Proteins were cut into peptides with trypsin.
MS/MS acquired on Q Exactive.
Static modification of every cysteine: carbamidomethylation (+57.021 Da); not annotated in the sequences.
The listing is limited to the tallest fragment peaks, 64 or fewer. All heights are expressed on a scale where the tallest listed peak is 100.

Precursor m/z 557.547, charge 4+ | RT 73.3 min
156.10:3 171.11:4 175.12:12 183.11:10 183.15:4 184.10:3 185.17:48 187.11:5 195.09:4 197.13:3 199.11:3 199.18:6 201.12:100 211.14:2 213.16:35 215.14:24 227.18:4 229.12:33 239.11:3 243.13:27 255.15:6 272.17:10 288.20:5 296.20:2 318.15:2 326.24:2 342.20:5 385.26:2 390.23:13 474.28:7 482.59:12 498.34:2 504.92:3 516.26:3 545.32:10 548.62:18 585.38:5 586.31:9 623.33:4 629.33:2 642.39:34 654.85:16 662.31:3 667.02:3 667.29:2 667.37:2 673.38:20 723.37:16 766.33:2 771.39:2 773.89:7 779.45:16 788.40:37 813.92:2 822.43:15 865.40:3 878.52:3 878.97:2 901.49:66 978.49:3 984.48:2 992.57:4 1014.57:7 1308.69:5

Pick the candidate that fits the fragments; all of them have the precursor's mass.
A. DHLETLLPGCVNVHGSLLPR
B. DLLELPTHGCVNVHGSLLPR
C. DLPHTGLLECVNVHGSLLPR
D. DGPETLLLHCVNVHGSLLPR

Candidate B. b and y ions matched: 14 for A, 24 for B, 13 for C and 11 for D.

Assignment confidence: 99%
Interpreted peaks: int(PT-CO) = 171.11, y1 = 175.12, int(LP-CO) = 183.15, int(HG) = 195.09, int(PT) = 199.11, int(LL-CO) = 199.18, a2 = 201.12, int(LP) = 211.14, int(LE-CO) = 215.14, int(LL) = 227.18, b2 = 229.12, int(TH) = 239.11, int(LE) = 243.13, y2-NH3 = 255.15, y2 = 272.17, b3 = 342.20, y3 = 385.26, y7(2+) = 390.23, y13(3+) = 482.59, y4 = 498.34, y14(3+) = 516.26, y15(3+) = 548.62, y5 = 585.38, y16(3+) = 586.31, y17(3+) = 629.33, y6 = 642.39, y12(2+) = 654.85, y18(3+) = 667.02, y13(2+) = 723.37, y14(2+) = 773.89, y7 = 779.45, y15-NH3(2+) = 813.92, y15(2+) = 822.43, y8 = 878.52, y16(2+) = 878.97, y9 = 992.57, y12 = 1308.69
Probably mixed in: VLLDQAWLR, 2+, precursor 557.32. Ions: b2 = 213.16, y2 = 288.20, b3 = 326.24, y3 = 474.28, y4 = 545.32, y5 = 673.38, y6 = 788.40, y7 = 901.49, y8 = 1014.57